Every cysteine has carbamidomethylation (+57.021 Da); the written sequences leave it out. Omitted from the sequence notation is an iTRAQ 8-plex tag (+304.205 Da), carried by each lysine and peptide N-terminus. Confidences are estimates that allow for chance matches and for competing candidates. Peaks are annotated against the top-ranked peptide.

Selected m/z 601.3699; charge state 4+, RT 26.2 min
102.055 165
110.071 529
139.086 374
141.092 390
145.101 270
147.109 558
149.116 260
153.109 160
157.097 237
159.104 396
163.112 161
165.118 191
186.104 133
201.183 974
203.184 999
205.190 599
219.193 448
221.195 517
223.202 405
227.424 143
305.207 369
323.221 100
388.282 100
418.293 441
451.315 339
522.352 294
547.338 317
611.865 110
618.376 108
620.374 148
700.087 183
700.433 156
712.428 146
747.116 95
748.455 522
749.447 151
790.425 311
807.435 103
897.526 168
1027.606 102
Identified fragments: 451.32 y1 | 522.35 y2 | 748.46 y4 | 418.29 b1 | 547.34 b2 | 618.38 b3 | 790.43 b5 | 611.87 b6++ | 102.06 imm E
Candidate: LEAGDKKPEAK
Posterior probability: 99%
Modifications: only the fixed ones
Formula: C79[13C]28H184N26[15N]4O30
Calculated monoisotopic mass: 2401.4615 Da
Precursor mass error: -4.6 ppm
Explained intensity: 21%
Cleavages seen: 8 of 10
Protein match: NADH dehydrogenase [ubiquinone] iron-sulfur protein 3, mitochondrial (NDUFS3, A0A8C2RQS1)
Organism: Capra hircus
Order not shown by the fragments: G4-D5, P8-E9

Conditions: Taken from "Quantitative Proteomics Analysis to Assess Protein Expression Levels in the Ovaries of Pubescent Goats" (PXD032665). The sample under study is from Capra hircus. Sample conditions: strain: Anhui white goat; material: ovary; itraq mix: prepubertal and pubertal ovaries. Proteins were digested with trypsin. The instrument was Q Exactive HF.